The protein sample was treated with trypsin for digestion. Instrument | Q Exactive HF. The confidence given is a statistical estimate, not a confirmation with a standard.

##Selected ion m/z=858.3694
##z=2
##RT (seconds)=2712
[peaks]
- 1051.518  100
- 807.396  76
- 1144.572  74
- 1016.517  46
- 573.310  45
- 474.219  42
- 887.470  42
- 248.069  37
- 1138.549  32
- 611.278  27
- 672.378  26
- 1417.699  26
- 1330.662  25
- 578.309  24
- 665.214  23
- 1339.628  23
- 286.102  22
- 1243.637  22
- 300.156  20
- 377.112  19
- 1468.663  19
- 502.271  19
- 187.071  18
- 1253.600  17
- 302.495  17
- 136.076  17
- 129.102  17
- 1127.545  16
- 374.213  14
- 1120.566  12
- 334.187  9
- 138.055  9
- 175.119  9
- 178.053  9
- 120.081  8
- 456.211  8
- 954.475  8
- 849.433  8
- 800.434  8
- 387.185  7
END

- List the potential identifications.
  SC(cam)ESNSPFPVHPGTAE - 99%

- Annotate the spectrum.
  y(10) at 1051.518 | y(8) at 807.396 | y(5) at 474.219 | b(2) at 248.069 | y(11) at 1138.549 | y(6) at 611.278 | internal-PFPVH at 578.309 | b(6) at 665.214 | y(13) at 1339.628 | b(3) at 377.112 | y(14) at 1468.663 | internal-PVH at 334.187 | Imm-F at 120.081 | y(5)-H2O at 456.211 | y(9) at 954.475